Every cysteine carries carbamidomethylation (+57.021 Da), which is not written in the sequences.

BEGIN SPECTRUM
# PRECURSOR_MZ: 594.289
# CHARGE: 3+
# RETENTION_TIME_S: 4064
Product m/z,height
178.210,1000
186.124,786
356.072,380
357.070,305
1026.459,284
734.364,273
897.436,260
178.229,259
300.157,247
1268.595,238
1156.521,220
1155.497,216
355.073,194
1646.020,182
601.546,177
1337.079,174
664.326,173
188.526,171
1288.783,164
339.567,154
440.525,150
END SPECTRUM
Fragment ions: y5 (734.364), y6 +Y (897.436), y7 +E (1026.459), y8 +E (1155.497), y9 +L (1268.595), a2 (186.124), internal-DAI (300.157)
Proposed peptides:
1) NVDAILEEYANCK(gg)K	more likely than not
2) NVDAILEEYANCKK(gg)	less likely
Protein: Mortality factor 4-like protein 2 (MORF4L2, Q15014)
Precursor neutral mass: 1779.845 Da

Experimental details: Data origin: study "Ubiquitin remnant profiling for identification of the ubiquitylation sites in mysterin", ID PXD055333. The sample derives from Homo sapiens. Sample details: strain: HEK293T; material: cells; extract: K-ε-GG ubiquitin remnant peptide enrichment. Enzyme: trypsin. Fragment spectra were generated by HCD and measured on Orbitrap Fusion Lumos.